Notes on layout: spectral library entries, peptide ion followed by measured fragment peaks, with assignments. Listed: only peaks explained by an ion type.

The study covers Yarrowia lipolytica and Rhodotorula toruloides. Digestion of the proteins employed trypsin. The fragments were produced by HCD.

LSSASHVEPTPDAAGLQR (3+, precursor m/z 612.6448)
{827.4357, 100.00%} "y8"
{414.2216, 77.25%} "y8^2"
{615.3568, 48.90%} "y6"
{730.3829, 44.85%} "y7"
{473.2823, 42.31%} "y4"
{811.3931, 41.36%} "b8"
{544.3200, 30.37%} "y5"
{991.4835, 27.64%} "b10-18"
{1009.4922, 27.32%} "b10"
{1025.5332, 26.68%} "y10"
{861.9233, 19.49%} "y17^2"
{213.0864, 19.37%} "internal-PD"
{682.3522, 16.88%} "b7"
{818.4075, 16.21%} "y16^2"
{173.1274, 15.14%} "a2"
{201.1224, 14.53%} "b2"
{284.1231, 13.20%} "internal-PDA"
{809.3991, 11.91%} "y16-18^2"
{1154.5839, 10.47%} "y11"
{852.9183, 9.62%} "y17-18^2"
{175.1183, 7.29%} "y1"
{583.2853, 7.25%} "b6"
{185.0916, 6.89%} "internal-PD-28"
{199.1065, 6.02%} "internal-PT"
{454.7275, 6.00%} "b9^2"
{793.3901, 5.96%} "b8-18"
{1136.5601, 5.37%} "y11-18"
{171.1121, 5.20%} "internal-GL"
{1253.6359, 4.94%} "y12"
{1007.5209, 4.73%} "y10-18"
{505.2486, 4.64%} "b10^2"
{355.1599, 4.44%} "internal-PDAA"
{453.2088, 4.25%} "internal-SHVE"
Conf.: secure

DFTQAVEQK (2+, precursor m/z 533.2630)
{235.1072, 100.00%} "a2"
{803.4255, 75.10%} "y7"
{574.3195, 55.14%} "y5"
{263.1022, 30.86%} "b2"
{702.3774, 30.26%} "y6"
{524.2602, 24.32%} "precursor-18^2"
{147.1120, 20.18%} "y1"
{503.2809, 19.72%} "y4"
{685.3510, 18.25%} "y6-17"
{404.2142, 16.95%} "y3"
{386.2032, 14.89%} "y3-18"
{275.1710, 13.46%} "y2"
{129.1015, 12.69%} "y1-18"
{120.0800, 12.50%} "F immonium"
{402.2149, 12.45%} "y7^2"
{230.1127, 12.39%} "internal-TQ"
{364.1505, 10.25%} "b3"
{387.1864, 9.38%} "y3-17"
{258.1447, 9.14%} "y2-17"
{393.2113, 8.67%} "y7-18^2"
{130.0854, 8.24%} "y1-17"
{563.2445, 8.17%} "b5"
{346.1388, 6.98%} "b3-18"
{524.7540, 6.93%} "precursor-17^2"
{257.1603, 6.68%} "y2-18"
{212.1026, 5.71%} "internal-TQ-18"
{786.4019, 5.27%} "y7-17"
{466.7485, 4.89%} "y8-18^2"
{393.7022, 4.72%} "y7-17^2"
{545.2327, 4.59%} "b5-18"
{644.3039, 4.28%} "b6-18"
{474.1978, 4.18%} "b4-18"
{301.1516, 4.01%} "internal-TQA"
{684.3667, 3.57%} "y6-18"
{485.2700, 3.29%} "y4-18"
{342.6880, 3.25%} "y6-18^2"
Conf.: secure

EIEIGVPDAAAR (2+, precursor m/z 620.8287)
{600.3129, 100.00%} "y6"
{756.4031, 95.41%} "y8"
{869.4880, 35.13%} "y9"
{215.1392, 35.08%} "a2"
{998.5300, 34.08%} "y10"
{372.1776, 24.00%} "b3"
{197.1286, 18.05%} "internal-VP"
{354.1667, 16.47%} "b3-18"
{243.1343, 16.43%} "b2"
{388.2315, 15.77%} "y4"
{699.3823, 15.04%} "y7"
{225.1237, 13.53%} "b2-18"
{524.2739, 13.23%} "b5-18"
{467.2527, 7.36%} "b4-18"
{542.2842, 5.67%} "b5"
{175.1187, 5.45%} "y1"
{300.1568, 5.40%} "internal-EIG"
{399.2251, 3.59%} "internal-EIGV"
{980.5289, 3.03%} "y10-18"
{583.2804, 2.42%} "y6-17"
{641.3567, 2.33%} "b6"
{270.1809, 2.11%} "internal-IGV"
{613.3542, 1.82%} "a6"
Conf.: secure

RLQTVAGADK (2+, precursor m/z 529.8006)
{912.4881, 100.00%} "b9"
{521.2867, 48.25%} "precursor-17^2"
{797.4565, 44.97%} "b8"
{262.1387, 43.92%} "y2"
{147.1115, 41.83%} "y1"
{726.4246, 33.58%} "b7"
{129.1013, 33.03%} "y1-18"
{669.4052, 27.96%} "b6"
{769.4620, 26.11%} "a8"
{130.0849, 23.32%} "y1-17"
{598.3633, 22.65%} "b5"
{461.2357, 18.67%} "y5"
{390.1976, 17.17%} "y4"
{520.7950, 13.44%} "precursor-18^2"
{333.1776, 9.76%} "y3"
{398.2480, 9.60%} "b3"
Conf.: secure

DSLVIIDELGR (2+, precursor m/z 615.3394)
{815.4616, 100.00%} "y7"
{702.3782, 55.62%} "y6"
{298.1393, 40.75%} "b3-18"
{914.5300, 33.69%} "y8"
{316.1498, 31.27%} "b3"
{415.2185, 27.47%} "b4"
{589.2939, 21.24%} "y5"
{474.2663, 8.40%} "y4"
{528.3020, 7.84%} "b5"
{203.0654, 6.01%} "b2"
{185.1642, 4.84%} "internal-LV-28"
{213.1589, 4.60%} "internal-LV"
{1027.6112, 4.07%} "y9"
{232.1392, 3.72%} "y2"
{387.2233, 3.38%} "a4"
{201.1227, 2.99%} "internal-SL"
{175.1179, 2.92%} "y1"
{288.1552, 2.69%} "a3"
{345.2243, 2.61%} "y3"
{175.0713, 2.13%} "a2"
{397.2104, 1.88%} "b4-18"
{326.2425, 1.55%} "internal-LVI"
{300.1909, 1.52%} "internal-SLV"
{510.2954, 1.44%} "b5-18"
{408.2310, 1.38%} "y7^2"
{797.4520, 1.17%} "y7-18"
{173.1275, 1.13%} "internal-SL-28"
Conf.: secure

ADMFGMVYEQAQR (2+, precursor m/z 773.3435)
{1081.5087, 100.00%} "y9"
{794.3788, 97.02%} "y6"
{893.4470, 70.90%} "y7"
{1228.5789, 28.08%} "y10"
{1024.4878, 27.17%} "y8"
{631.3152, 21.90%} "y5"
{318.1107, 20.29%} "b3"
{502.2722, 13.73%} "y4"
{653.2432, 9.89%} "b6"
{336.1366, 9.45%} "internal-MFG"
{522.2010, 8.48%} "b5"
{374.2133, 8.18%} "y3"
{175.1178, 7.38%} "y1"
{752.3080, 6.92%} "b7"
{251.1199, 6.46%} "internal-MF-28"
{303.1770, 5.29%} "y2"
{120.0797, 5.06%} "F immonium"
{504.1916, 4.60%} "b5-18"
{279.1147, 4.58%} "internal-MF"
{614.7917, 3.97%} "y10^2"
{187.0703, 3.79%} "b2"
{437.1840, 3.64%} "a4"
{764.3418, 3.63%} "precursor-18^2"
{465.1803, 3.59%} "b4"
{777.3520, 3.19%} "y6-17"
{635.2320, 3.07%} "b6-18"
{1064.4862, 2.86%} "y9-17"
{1359.6195, 2.53%} "y11"
{734.3017, 2.43%} "b7-18"
{300.1000, 2.20%} "b3-18"
{467.1772, 2.17%} "internal-MFGM"
{435.2046, 2.12%} "internal-FGMV"
{613.2982, 2.05%} "y5-18"
{485.2498, 1.74%} "y4-17"
Conf.: secure